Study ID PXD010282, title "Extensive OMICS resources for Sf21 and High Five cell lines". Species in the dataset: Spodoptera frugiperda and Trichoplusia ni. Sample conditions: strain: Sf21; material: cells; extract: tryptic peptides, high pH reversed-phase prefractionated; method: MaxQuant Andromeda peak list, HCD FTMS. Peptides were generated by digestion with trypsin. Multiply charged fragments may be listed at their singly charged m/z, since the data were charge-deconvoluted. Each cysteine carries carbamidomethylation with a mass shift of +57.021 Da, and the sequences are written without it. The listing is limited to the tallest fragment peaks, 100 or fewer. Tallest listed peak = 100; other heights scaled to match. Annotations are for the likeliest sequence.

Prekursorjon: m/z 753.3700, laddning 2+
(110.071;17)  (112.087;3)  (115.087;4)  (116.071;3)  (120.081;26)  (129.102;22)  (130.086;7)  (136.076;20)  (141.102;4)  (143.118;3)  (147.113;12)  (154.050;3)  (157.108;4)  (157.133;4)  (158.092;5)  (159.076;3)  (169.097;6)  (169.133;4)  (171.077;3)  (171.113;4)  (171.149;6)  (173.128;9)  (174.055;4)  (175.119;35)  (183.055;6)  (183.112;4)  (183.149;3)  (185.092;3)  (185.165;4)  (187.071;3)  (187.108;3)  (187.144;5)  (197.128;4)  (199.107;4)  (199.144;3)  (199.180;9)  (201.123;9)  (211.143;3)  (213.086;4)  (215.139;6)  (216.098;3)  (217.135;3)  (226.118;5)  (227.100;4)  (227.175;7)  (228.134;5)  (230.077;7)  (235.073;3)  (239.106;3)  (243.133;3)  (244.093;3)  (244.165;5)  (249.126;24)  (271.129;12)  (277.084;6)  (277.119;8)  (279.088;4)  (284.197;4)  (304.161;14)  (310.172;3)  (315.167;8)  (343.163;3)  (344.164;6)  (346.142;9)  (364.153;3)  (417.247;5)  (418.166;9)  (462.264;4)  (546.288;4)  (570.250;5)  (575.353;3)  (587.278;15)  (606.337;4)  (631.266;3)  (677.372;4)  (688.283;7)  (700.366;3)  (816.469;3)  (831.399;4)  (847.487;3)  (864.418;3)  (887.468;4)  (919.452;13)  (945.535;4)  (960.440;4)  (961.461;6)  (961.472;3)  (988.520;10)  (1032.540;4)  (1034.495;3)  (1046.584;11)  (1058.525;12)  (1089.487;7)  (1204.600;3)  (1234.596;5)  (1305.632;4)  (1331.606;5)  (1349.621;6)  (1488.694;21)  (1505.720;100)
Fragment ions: y1 (175.119); y2 (304.161); y3 (417.247); y4 (546.288); y7 (919.452); y10 (1234.596); y11 (1349.621); b5 (587.278); b6 (700.366); b7 (831.399); b8 (960.440); b9 (1089.487); b11 (1331.606); y1-H2O (157.108); y1-NH3 (158.092); b5-NH3 (570.250); prec (1505.720); immonium R-NH3 (112.087)
Best candidate: RDSLDIMEELER
Probability: 99%
Modifications: none; Explained intensity: 32%; Cleavages seen: 9 of 11; Neutral mass: 1504.725 Da